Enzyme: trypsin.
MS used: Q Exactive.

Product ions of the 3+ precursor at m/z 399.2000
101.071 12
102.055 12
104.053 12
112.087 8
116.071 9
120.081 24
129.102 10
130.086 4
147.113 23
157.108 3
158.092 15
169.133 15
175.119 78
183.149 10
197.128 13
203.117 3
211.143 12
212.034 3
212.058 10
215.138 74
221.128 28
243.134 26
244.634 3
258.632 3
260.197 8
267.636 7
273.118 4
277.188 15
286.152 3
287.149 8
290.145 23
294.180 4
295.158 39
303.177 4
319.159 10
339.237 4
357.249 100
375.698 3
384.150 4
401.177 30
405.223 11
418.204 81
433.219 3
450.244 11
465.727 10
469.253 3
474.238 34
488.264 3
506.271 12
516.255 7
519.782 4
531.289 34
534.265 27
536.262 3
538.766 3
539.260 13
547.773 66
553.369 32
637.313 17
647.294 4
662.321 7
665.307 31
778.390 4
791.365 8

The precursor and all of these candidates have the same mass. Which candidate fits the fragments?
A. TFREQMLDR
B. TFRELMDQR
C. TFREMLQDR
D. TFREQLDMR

TFREMLQDR, option C.

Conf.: confident, 99%
Explained peaks: 175.119 y1+ | 290.145 y2+ | 418.204 y3+ | 531.289 y4+ | 662.321 y5+ | 791.365 y6+ | 474.238 y7++ | 547.773 y8++ | 405.223 b3+ | 203.117 b3++ | 534.265 b4+ | 267.636 b4++ | 665.307 b5+ | 778.390 b6+ | 157.108 y1-H2O+ | 158.092 y1-NH3+ | 273.118 y2-NH3+ | 401.177 y3-NH3+ | 465.727 y7-NH3++ | 538.766 y8-H2O++ | 539.260 y8-NH3++ | 516.255 b4-H2O+ | 258.632 b4-H2O++ | 647.294 b5-H2O+ | 221.128 a2+ | 506.271 a4+ | 637.313 a5+ | 286.152 internal RE | 433.219 internal FRE | 101.071 imm(Q) | 102.055 imm(E) | 104.053 imm(M) | 112.087 imm(R-NH3) | 120.081 imm(F)